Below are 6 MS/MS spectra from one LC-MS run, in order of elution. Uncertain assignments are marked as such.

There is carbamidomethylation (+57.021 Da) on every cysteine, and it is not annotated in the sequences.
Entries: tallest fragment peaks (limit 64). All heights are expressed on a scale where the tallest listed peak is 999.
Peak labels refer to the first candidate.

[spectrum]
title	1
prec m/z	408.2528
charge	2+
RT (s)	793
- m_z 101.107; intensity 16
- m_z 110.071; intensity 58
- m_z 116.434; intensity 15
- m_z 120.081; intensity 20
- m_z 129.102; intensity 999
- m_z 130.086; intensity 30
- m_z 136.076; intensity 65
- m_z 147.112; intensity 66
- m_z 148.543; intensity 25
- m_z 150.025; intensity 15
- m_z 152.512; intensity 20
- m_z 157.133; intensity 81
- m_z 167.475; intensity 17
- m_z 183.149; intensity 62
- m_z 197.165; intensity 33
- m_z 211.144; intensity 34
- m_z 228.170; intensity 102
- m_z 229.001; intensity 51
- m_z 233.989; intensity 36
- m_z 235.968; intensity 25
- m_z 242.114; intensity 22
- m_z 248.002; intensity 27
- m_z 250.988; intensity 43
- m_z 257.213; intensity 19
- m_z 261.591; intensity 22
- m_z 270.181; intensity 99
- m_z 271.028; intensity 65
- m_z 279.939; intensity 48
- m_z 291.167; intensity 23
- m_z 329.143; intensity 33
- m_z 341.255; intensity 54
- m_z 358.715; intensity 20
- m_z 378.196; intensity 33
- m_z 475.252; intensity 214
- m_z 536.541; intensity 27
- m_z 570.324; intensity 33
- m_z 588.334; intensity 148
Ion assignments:
101.107 → imm(K)
129.102 → y1-H2O
130.086 → y1-NH3
147.112 → y1
211.144 → b2-NH3
228.170 → b2
242.114 → internal PSG
291.167 → y3
329.143 → internal PSGS
341.255 → b3
358.715 → y7++
378.196 → y4
475.252 → y5
570.324 → y6-H2O
588.334 → y6
Proposed sequence: VKLPSGSK
Confidence: 95%

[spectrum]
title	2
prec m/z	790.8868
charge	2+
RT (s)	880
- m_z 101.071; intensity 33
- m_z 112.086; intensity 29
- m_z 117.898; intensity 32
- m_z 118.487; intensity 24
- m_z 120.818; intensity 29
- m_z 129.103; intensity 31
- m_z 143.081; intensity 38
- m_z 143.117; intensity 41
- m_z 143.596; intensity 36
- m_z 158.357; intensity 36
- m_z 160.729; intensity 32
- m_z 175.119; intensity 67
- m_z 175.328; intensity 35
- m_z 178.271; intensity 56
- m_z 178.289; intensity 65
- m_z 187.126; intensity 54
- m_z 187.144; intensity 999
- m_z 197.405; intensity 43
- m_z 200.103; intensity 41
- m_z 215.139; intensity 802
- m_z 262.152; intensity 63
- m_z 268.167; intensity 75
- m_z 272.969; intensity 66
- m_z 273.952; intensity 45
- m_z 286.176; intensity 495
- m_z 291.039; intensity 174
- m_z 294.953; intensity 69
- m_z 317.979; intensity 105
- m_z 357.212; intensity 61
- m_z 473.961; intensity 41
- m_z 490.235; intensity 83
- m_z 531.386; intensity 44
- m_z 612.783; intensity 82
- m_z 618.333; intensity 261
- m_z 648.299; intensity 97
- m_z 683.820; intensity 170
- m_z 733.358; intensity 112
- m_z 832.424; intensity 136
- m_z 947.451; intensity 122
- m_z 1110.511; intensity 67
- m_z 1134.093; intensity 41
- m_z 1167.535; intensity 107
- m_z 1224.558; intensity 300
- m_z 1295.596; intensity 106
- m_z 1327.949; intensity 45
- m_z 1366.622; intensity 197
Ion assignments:
112.086 → imm(R-NH3)
143.081 → internal AA
175.119 → y1
187.144 → a2
200.103 → internal AAG
215.139 → b2
262.152 → y2
268.167 → b3-H2O
286.176 → b3
357.212 → b4
490.235 → y4
612.783 → y11++
618.333 → y5
648.299 → y12++
683.820 → y13++
733.358 → y6
832.424 → y7
947.451 → y8
1110.511 → y9
1167.535 → y10
1224.558 → y11
1295.596 → y12
1366.622 → y13
Proposed sequence: TLAAGGYDVDKNNSR
Confidence: 99%

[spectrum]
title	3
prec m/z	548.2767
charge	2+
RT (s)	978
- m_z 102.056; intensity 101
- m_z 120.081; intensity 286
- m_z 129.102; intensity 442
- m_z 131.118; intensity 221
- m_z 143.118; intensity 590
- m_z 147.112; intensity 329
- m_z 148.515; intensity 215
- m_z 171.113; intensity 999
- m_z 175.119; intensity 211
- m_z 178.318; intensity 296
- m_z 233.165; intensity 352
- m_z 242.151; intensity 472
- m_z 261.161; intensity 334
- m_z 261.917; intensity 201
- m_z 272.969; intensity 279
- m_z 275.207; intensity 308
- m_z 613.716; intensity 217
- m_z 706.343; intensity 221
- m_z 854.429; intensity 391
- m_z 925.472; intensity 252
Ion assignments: nothing assigned
Proposed sequence: unassigned

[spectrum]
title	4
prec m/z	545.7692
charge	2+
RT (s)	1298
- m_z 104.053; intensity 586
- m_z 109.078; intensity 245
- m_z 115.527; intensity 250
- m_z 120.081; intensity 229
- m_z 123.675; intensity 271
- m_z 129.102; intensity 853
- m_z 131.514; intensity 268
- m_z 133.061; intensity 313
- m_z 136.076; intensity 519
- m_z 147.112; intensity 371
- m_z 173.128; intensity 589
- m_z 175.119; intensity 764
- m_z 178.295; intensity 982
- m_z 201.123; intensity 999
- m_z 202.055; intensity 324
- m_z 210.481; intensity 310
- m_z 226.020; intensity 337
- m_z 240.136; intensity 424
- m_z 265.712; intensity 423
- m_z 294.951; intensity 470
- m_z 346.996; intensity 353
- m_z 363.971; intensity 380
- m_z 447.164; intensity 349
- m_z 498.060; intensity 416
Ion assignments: nothing assigned
Proposed sequence: unidentified

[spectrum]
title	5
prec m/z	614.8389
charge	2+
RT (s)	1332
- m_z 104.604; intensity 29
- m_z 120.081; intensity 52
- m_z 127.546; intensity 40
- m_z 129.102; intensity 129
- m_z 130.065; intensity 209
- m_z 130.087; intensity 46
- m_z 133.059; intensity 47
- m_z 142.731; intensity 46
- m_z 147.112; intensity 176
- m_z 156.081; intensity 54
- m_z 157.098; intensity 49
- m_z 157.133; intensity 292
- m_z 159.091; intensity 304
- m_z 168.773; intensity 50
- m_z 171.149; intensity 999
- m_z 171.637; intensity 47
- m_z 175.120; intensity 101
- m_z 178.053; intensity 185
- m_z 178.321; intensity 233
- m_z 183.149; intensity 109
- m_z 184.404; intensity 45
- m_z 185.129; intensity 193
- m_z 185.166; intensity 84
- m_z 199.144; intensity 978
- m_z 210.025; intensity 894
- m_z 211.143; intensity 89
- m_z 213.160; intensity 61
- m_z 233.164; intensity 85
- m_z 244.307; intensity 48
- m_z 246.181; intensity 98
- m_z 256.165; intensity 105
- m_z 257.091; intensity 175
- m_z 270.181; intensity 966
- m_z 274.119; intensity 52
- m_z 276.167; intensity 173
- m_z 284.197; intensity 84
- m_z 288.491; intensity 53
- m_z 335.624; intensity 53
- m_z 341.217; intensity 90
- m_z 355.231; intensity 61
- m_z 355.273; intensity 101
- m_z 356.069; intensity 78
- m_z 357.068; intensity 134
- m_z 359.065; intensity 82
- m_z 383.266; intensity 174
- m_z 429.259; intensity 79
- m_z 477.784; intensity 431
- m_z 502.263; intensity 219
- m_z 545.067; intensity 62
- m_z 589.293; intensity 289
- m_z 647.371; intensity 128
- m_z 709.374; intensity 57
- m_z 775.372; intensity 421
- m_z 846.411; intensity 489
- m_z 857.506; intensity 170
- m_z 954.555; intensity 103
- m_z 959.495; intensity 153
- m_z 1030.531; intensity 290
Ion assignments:
157.133 → internal AI-CO
159.091 → imm(W)
171.149 → a2
175.120 → y1
185.129 → internal AI
199.144 → b2
256.165 → internal AIA
270.181 → b3
274.119 → internal WS
276.167 → y2
284.197 → internal VAI
355.273 → a4
383.266 → b4
502.263 → y4
589.293 → y5
775.372 → y6
846.411 → y7
959.495 → y8
1030.531 → y9
Proposed sequence: VVAIAWSPETR
Confidence: 99%
Species: Xenopus laevis

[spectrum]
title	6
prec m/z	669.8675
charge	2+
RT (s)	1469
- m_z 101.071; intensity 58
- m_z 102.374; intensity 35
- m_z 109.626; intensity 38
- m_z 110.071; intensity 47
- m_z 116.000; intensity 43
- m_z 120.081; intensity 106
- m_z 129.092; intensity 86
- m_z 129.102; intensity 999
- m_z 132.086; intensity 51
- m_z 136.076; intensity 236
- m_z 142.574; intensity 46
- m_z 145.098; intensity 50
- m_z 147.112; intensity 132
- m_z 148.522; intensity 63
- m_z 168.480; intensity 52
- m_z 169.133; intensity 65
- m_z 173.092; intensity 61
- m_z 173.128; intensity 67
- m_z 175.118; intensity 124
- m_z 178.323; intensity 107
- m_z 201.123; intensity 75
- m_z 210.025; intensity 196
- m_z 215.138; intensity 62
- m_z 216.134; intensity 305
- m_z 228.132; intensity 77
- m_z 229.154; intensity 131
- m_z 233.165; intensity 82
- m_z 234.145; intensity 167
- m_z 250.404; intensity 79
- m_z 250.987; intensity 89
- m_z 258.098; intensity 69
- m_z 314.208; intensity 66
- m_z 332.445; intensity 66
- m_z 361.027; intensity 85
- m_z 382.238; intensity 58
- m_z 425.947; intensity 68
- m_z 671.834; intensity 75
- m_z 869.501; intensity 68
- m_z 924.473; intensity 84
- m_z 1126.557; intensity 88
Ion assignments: nothing assigned
Proposed sequence: not identified

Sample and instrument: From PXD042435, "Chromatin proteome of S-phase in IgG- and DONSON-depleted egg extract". This one is from Xenopus laevis. Digestion enzyme: trypsin. Spectra from Orbitrap Fusion Lumos.